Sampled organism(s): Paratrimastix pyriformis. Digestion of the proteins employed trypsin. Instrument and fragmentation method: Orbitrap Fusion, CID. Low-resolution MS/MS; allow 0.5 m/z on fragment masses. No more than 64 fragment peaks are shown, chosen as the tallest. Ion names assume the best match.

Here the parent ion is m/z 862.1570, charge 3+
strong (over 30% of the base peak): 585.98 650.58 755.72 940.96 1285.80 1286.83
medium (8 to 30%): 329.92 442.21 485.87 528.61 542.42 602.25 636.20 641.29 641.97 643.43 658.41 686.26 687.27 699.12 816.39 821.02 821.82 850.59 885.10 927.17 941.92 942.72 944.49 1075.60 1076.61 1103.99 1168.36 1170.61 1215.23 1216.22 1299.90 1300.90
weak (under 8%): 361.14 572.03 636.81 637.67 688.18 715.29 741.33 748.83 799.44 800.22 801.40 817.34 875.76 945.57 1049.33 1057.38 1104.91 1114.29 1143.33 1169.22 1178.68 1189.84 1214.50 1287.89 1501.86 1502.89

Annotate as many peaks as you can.
  602.25 y5
  715.29 y6
  816.39 y7
  944.49 y8
  1075.60 y9
  1285.80 y11
  643.43 y11++
  1501.86 y13
  658.41 b2
  329.92 b2++
  442.21 b4++
  485.87 b5++
  542.42 b6++
  585.98 b7++
  1299.90 b8
  650.58 b8++
  821.02 b11++
  885.10 b12++
  1049.33 b15++
  699.12 b9++ or y12-H2O++
  755.72 b10++ or b3
  817.34 y7 13C
  945.57 y8 13C
  1076.61 y9 13C
  1286.83 y11 13C
  1300.90 b8 13C
  1502.89 y13 13C

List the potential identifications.
[+229.1629]-AK[+229.1629]PQSLSEPIMQTLNELAR (prob. 99%)

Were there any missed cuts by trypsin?
Missed sites: 0.

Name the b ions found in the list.
b2, b4, b5, b6, b7, b8, b11, b12 and b15.